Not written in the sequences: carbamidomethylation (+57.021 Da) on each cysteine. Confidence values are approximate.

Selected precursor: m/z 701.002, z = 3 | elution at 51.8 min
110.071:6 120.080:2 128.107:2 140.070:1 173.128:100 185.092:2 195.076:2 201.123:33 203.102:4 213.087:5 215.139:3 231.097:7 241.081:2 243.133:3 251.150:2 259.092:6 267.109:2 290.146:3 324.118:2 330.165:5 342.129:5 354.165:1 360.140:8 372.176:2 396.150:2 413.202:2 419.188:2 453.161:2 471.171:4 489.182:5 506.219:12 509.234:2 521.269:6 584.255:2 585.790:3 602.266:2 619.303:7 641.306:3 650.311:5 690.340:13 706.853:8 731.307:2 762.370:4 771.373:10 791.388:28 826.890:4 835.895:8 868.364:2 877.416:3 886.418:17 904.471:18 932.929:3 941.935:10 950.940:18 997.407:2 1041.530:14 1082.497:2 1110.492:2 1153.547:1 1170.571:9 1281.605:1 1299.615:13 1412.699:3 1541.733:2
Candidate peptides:
1. SLETEEIEEHLTAISERD [0.99]
Intensity explained: 93%
Residues whose order the peaks leave open: S1-L2, R17-D18
Peak annotations:
110.071 6 immonium H
120.080 2 none
128.107 2 none
140.070 1 none
173.128 100 a2
185.092 2 none
195.076 2 none
201.123 33 b2
203.102 4 internal ET-28
213.087 5 internal ET-18
215.139 3 internal LT
231.097 7 internal ET
241.081 2 internal EE-18
243.133 3 internal LE
251.150 2 internal HL
259.092 6 internal EE
267.109 2 internal EH
290.146 3 y2
324.118 2 none
330.165 5 b3
342.129 5 internal ETE-18
354.165 1 internal EEI-18
360.140 8 internal ETE
372.176 2 internal EEI
396.150 2 internal EEH
413.202 2 b4-18
419.188 2 y3
453.161 2 none
471.171 4 none
489.182 5 internal ETEE
506.219 12 y4
509.234 2 internal IEEH
521.269 6 y9(2+)
584.255 2 none
585.790 3 y10(2+)
602.266 2 none
619.303 7 y5
641.306 3 y11-18(2+)
650.311 5 y11(2+)
690.340 13 y6
706.853 8 y12(2+)
731.307 2 none
762.370 4 y13-18(2+)
771.373 10 y13(2+)
791.388 28 y7
826.890 4 y14-18(2+)
835.895 8 y14(2+)
868.364 2 none
877.416 3 y15-18(2+)
886.418 17 y15(2+)
904.471 18 y8
932.929 3 none
941.935 10 y16-18(2+)
950.940 18 y16(2+)
997.407 2 none
1041.530 14 y9
1082.497 2 none
1110.492 2 none
1153.547 1 y10-17
1170.571 9 y10
1281.605 1 y11-18
1299.615 13 y11
1412.699 3 y12
1541.733 2 y13

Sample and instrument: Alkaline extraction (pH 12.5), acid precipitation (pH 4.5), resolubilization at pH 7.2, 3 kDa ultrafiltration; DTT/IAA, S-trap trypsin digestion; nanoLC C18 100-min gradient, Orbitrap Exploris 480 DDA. Sample details: organism: Brassica napus; material: rapeseed protein isolate; extract: alkaline extraction, acid precipitation, soluble at pH 7.2, ultrafiltration 3 kDa. Proteolysis was carried out with trypsin. Fragmentation was carried out by HCD, with Orbitrap Exploris 480 as the instrument.